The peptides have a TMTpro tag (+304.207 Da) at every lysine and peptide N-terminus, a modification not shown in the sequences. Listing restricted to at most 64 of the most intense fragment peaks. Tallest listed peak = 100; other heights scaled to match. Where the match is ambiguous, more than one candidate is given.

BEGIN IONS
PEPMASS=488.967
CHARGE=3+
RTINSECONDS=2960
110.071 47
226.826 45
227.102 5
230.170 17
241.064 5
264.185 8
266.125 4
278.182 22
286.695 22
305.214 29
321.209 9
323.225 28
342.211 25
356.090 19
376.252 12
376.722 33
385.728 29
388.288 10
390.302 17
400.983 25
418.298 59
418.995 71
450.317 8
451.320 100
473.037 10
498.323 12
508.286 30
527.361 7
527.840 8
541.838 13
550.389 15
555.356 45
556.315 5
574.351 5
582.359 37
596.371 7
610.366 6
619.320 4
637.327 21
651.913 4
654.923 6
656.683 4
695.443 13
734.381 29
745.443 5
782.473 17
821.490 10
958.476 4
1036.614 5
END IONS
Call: IHQSLMK (99%)
Theoretical neutral mass: 1463.8780 Da | Bonds covered: 6 of 6 | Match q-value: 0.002 | Observed mass: 1463.879 Da | Order taken from the database: none
Fragment annotation:
H immonium	110.071
internal-HQ	266.125
b(2) 2+	278.182
intact tag	305.214
b(3) 2+	342.211
b(4)-H2O 2+	376.722
b(4) 2+	385.728
a(1)	390.302
b(1)	418.298
y(1)	451.320
a(2)	527.361
b(2)	555.356
y(2)	582.359
y(3)	695.443
y(4)	782.473

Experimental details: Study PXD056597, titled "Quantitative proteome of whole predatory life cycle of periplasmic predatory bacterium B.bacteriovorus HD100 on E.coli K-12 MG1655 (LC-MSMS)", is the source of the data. Species of origin: Bdellovibrio bacteriovorus HD100. The peptides come from proteins digested with trypsin. The instrument in this experiment was Orbitrap Fusion Lumos.